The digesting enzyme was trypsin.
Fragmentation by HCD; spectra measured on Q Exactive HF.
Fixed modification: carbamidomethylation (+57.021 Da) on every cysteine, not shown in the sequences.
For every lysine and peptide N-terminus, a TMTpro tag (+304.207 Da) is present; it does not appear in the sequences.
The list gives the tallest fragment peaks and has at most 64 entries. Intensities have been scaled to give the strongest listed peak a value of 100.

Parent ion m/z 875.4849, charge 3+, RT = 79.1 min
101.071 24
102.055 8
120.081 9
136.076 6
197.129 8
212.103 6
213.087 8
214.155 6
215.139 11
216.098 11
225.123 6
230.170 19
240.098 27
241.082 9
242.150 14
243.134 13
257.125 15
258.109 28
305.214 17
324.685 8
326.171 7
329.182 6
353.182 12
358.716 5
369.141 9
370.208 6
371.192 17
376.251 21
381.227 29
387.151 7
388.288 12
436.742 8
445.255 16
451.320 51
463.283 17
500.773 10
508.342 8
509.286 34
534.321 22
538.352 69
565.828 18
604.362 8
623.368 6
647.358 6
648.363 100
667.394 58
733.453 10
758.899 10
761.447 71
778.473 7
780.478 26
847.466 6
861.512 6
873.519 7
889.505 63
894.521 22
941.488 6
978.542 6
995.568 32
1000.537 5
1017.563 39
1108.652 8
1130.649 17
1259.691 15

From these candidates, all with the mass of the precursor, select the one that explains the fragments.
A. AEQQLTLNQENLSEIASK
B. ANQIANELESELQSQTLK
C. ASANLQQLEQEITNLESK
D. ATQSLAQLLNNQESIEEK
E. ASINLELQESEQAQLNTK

Candidate C. b and y ions matched in the spectrum: 3 for A, 2 for B, 16 for C, 2 for D and 3 for E.

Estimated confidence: 0.99
Ion assignments: 101.071: Q immonium; 102.055: E immonium; 197.129: int IT-H2O; 214.155: int LQ-CO; 215.139: int IT; 216.098: int TN; 225.123: int LE-H2O; 240.098: int EQ-H2O; 242.150: int LQ; 243.134: int LE; 257.125: int QQ; 258.109: int EQ; 305.214: intact tag; 329.182: int ITN; 353.182: int QLE-H2O; 369.141: int EQE-H2O; 370.208: int LQQ; 371.192: int QLE; 376.251: b1; 387.151: int EQE; 451.320: y1; 463.283: b2; 534.321: b3; 538.352: y2; 648.363: b4; 667.394: y3; 733.453: a5; 761.447: b5; 780.478: y4; 861.512: a6; 889.505: b6; 894.521: y5; 978.542: y6-NH3; 995.568: y6; 1000.537: b7-NH3; 1017.563: b7; 1108.652: y7; 1130.649: b8; 1259.691: b9